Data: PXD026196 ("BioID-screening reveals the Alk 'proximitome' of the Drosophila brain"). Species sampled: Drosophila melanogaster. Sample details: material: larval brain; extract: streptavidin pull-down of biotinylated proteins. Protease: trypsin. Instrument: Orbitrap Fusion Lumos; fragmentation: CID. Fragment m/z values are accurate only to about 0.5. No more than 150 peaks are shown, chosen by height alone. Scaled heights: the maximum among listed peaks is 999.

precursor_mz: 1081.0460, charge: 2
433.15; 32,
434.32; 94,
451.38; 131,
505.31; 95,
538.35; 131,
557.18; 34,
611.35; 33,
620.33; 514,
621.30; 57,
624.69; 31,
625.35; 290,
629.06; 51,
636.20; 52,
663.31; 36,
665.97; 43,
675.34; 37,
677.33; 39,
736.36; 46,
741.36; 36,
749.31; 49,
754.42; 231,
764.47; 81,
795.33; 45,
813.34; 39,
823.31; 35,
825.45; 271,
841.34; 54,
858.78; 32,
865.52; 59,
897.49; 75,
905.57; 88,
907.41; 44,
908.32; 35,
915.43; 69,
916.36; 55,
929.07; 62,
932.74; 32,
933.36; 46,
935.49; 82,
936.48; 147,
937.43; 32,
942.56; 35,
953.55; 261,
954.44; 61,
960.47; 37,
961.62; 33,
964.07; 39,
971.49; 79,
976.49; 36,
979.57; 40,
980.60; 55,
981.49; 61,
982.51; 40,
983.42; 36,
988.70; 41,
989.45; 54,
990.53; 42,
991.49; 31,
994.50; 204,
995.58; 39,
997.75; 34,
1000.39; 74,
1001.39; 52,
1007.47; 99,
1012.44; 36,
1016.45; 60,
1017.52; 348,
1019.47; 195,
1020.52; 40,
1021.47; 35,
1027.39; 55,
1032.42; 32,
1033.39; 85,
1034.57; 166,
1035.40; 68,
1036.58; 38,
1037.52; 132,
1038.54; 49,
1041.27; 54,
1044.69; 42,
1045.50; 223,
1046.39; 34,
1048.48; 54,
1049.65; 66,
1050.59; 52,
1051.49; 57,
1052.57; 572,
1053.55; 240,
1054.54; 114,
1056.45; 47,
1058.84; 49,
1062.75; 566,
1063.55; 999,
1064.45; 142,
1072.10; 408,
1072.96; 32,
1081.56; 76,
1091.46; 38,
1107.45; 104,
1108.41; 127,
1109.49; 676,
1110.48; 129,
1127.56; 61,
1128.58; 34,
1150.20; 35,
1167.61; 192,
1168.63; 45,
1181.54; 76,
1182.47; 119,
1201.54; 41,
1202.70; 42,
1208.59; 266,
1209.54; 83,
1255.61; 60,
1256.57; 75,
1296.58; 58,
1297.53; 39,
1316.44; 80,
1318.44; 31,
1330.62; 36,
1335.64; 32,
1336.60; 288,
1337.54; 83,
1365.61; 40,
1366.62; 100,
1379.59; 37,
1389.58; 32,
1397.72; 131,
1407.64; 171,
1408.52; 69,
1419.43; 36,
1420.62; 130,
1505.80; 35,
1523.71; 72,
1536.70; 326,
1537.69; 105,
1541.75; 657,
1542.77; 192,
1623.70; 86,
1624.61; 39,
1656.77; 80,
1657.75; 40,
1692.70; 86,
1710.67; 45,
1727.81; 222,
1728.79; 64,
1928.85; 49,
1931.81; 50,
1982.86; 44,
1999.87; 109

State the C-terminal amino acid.
Residue: lysine (K).

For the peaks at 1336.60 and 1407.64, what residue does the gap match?
The observed gap, 71.04, agrees with the residue mass of alanine (A), 71.04.

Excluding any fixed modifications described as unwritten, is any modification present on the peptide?
Yes, it has a TMTpro tag on the N-terminus and a TMTpro tag on K15.

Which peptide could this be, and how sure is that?
[+304.2071]-EADGSTEDVQAESSK[+304.2071] [0.99]

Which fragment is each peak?
| m/z | ion |
|---|---|
| 434.32 | b1 or y1-NH3 |
| 451.38 | y1 |
| 505.31 | b2 |
| 538.35 | y2 |
| 620.33 | b3 |
| 621.30 | b3 iso1 |
| 625.35 | y3 |
| 677.33 | b4 |
| 754.42 | y4 |
| 764.47 | b5 |
| 825.45 | y5 |
| 865.52 | b6 |
| 935.49 | y6-H2O |
| 936.48 | y6-NH3 |
| 937.43 | y6-NH3 iso1 |
| 953.55 | y6 |
| 954.44 | y6 iso1 |
| 976.49 | b7-H2O |
| 994.50 | b7 |
| 995.58 | b7 iso1 |
| 1034.57 | y7-H2O |
| 1035.40 | y7-H2O iso1 |
| 1052.57 | y7 |
| 1053.55 | y7 iso1 |
| 1072.10 | p-H2O^2+ |
| 1091.46 | b8-H2O |
| 1109.49 | b8 |
| 1110.48 | b8 iso1 |
| 1167.61 | y8 |
| 1168.63 | y8 iso1 |
| 1208.59 | b9 |
| 1209.54 | b9 iso1 |
| 1296.58 | y9 |
| 1297.53 | y9 iso1 |
| 1336.60 | b10 |
| 1337.54 | b10 iso1 |
| 1389.58 | b11-H2O |
| 1397.72 | y10 |
| 1407.64 | b11 |
| 1408.52 | b11 iso1 |
| 1523.71 | y12-H2O |
| 1536.70 | b12 |
| 1537.69 | b12 iso1 |
| 1541.75 | y12 |
| 1542.77 | y12 iso1 |
| 1623.70 | b13 |
| 1624.61 | b13 iso1 |
| 1656.77 | y13 |
| 1657.75 | y13 iso1 |
| 1692.70 | b14-H2O |
| 1710.67 | b14 |
| 1727.81 | y14 |
| 1728.79 | y14 iso1 |

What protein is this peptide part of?
Protein KRI1 homolog (CG5645, Q9VTU0), residues 662 to 676.

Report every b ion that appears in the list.
b2, b3, b4, b5, b6, b7, b8, b9, b10, b11, b12, b13 and b14.